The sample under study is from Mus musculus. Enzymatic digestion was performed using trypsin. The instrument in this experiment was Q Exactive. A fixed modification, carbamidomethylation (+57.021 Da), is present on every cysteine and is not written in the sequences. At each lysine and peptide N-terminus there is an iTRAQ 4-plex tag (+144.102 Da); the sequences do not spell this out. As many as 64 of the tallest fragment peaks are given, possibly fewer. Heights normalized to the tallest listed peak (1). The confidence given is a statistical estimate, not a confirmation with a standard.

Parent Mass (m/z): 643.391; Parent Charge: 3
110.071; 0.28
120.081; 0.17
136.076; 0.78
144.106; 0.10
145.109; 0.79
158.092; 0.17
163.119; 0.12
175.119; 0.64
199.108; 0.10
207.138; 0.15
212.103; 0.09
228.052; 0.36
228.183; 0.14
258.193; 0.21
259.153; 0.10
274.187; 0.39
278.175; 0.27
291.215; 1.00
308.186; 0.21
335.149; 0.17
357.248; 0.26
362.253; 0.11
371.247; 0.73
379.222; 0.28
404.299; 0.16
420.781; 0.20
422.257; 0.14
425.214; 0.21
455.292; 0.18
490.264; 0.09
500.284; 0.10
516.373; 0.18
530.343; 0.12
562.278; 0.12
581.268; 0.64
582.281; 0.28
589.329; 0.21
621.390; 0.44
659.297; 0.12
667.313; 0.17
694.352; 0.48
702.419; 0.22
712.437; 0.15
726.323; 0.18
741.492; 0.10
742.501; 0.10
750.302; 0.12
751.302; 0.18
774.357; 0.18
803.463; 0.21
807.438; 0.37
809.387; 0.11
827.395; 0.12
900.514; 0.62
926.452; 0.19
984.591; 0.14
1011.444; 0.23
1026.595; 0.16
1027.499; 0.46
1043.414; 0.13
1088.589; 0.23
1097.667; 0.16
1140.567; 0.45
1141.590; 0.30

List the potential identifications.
{"KVPQVSTPTLVEVSR": 0.90}

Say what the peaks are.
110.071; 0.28 [unassigned]
120.081; 0.17 [unassigned]
136.076; 0.78 [unassigned]
144.106; 0.10 [unassigned]
145.109; 0.79 [tag ion]
158.092; 0.17 [y_1-NH3]
163.119; 0.12 [unassigned]
175.119; 0.64 [y_1]
199.108; 0.10 [unassigned]
207.138; 0.15 [unassigned]
212.103; 0.09 [unassigned]
228.052; 0.36 [unassigned]
228.183; 0.14 [unassigned]
258.193; 0.21 [unassigned]
259.153; 0.10 [unassigned]
274.187; 0.39 [unassigned]
278.175; 0.27 [unassigned]
291.215; 1.00 [unassigned]
308.186; 0.21 [unassigned]
335.149; 0.17 [unassigned]
357.248; 0.26 [unassigned]
362.253; 0.11 [unassigned]
371.247; 0.73 [b_4 2+]
379.222; 0.28 [unassigned]
404.299; 0.16 [unassigned]
420.781; 0.20 [b_5 2+]
422.257; 0.14 [unassigned]
425.214; 0.21 [unassigned]
455.292; 0.18 [b_6-H2O 2+]
490.264; 0.09 [y_4]
500.284; 0.10 [unassigned]
516.373; 0.18 [b_2]
530.343; 0.12 [unassigned]
562.278; 0.12 [unassigned]
581.268; 0.64 [unassigned]
582.281; 0.28 [unassigned]
589.329; 0.21 [y_5]
621.390; 0.44 [unassigned]
659.297; 0.12 [unassigned]
667.313; 0.17 [unassigned]
694.352; 0.48 [unassigned]
702.419; 0.22 [y_6]
712.437; 0.15 [unassigned]
726.323; 0.18 [unassigned]
741.492; 0.10 [b_4]
742.501; 0.10 [unassigned]
750.302; 0.12 [unassigned]
751.302; 0.18 [unassigned]
774.357; 0.18 [unassigned]
803.463; 0.21 [y_7]
807.438; 0.37 [unassigned]
809.387; 0.11 [unassigned]
827.395; 0.12 [unassigned]
900.514; 0.62 [y_8]
926.452; 0.19 [unassigned]
984.591; 0.14 [unassigned]
1011.444; 0.23 [unassigned]
1026.595; 0.16 [unassigned]
1027.499; 0.46 [unassigned]
1043.414; 0.13 [unassigned]
1088.589; 0.23 [y_10]
1097.667; 0.16 [unassigned]
1140.567; 0.45 [unassigned]
1141.590; 0.30 [unassigned]

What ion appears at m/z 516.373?
m/z 516.373: b_2, the first 2 residues (KV), charge 1+.

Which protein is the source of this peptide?
Albumin (ALB, P02769, Bos taurus), residues 437 to 451 (shared; other genes: 1).

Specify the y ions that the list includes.
y1, y4, y5, y6, y7, y8 and y10.

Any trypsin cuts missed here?
1 missed: after K1.